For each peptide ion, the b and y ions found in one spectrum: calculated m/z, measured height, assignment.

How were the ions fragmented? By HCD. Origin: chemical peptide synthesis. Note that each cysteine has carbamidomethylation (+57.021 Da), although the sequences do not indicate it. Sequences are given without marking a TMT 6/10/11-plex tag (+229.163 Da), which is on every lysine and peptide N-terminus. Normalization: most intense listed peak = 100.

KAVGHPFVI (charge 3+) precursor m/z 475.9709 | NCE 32
	231.170 [3%] y2
	379.270 [2%] b3^2+
	407.781 [10%] b4^2+
	475.292 [3%] y4
	476.311 [100%] b5^2+
	524.837 [2%] b6^2+
	598.371 [4%] b7^2+
	814.555 [2%] b4

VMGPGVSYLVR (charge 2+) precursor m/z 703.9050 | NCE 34
	175.119 [78%] y1
	329.239 [100%] b1
	460.279 [44%] b2
	517.301 [44%] b3
	671.375 [22%] b5
	770.443 [22%] b6
	857.475 [33%] b7
	890.509 [22%] y8
	947.531 [56%] y9
	1020.539 [33%] b8
	1078.571 [89%] y10
	1133.623 [33%] b9

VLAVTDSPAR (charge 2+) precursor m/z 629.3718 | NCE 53
	175.119 [100%] y1
	246.156 [8%] y2
	329.239 [95%] b1
	343.209 [17%] y3
	430.241 [58%] y4
	442.323 [67%] b2
	513.360 [64%] b3
	545.268 [2%] y5
	612.428 [11%] b4
	646.315 [1%] y6
	713.476 [2%] b5
	828.503 [4%] b6

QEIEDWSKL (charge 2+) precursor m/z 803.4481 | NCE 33
	358.229 [42%] b1
	487.271 [50%] b2
	489.360 [18%] y2
	576.392 [25%] y3
	600.355 [26%] b3
	729.398 [31%] b4
	737.901 [54%] b8^2+
	762.471 [100%] y4
	844.425 [96%] b5
	877.498 [23%] y5
	1006.541 [26%] y6
	1030.504 [10%] b6
	1117.536 [10%] b7
	1119.625 [22%] y7
	1248.667 [20%] y8

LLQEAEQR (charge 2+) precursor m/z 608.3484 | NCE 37
	175.119 [52%] y1
	303.178 [100%] y2
	343.254 [53%] b1
	432.220 [4%] y3
	456.338 [37%] b2
	503.257 [34%] y4
	584.397 [38%] b3
	632.300 [11%] y5
	713.440 [65%] b4
	760.358 [20%] y6
	784.477 [44%] b5
	873.442 [43%] y7
	913.519 [50%] b6

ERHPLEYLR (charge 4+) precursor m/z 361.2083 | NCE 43
	175.119 [89%] y1
	218.129 [12%] b3^3+
	258.161 [100%] b2^2+
	288.203 [38%] y2
	326.690 [49%] b3^2+
	359.213 [24%] b1
	375.216 [14%] b4^2+
	431.758 [4%] b5^2+
	451.266 [22%] y3
	515.314 [47%] b2
	580.309 [14%] y4
	652.373 [1%] b3
	693.393 [6%] y5

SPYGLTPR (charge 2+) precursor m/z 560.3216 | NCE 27
	175.119 [23%] y1
	272.172 [19%] y2
	317.202 [100%] b1
	373.219 [6%] y3
	402.224 [6%] y7^2+
	543.325 [8%] y5
	577.318 [7%] b3
	634.340 [13%] b4
	706.388 [3%] y6
	747.424 [18%] b5
	803.441 [69%] y7
	848.472 [41%] b6
	945.524 [3%] b7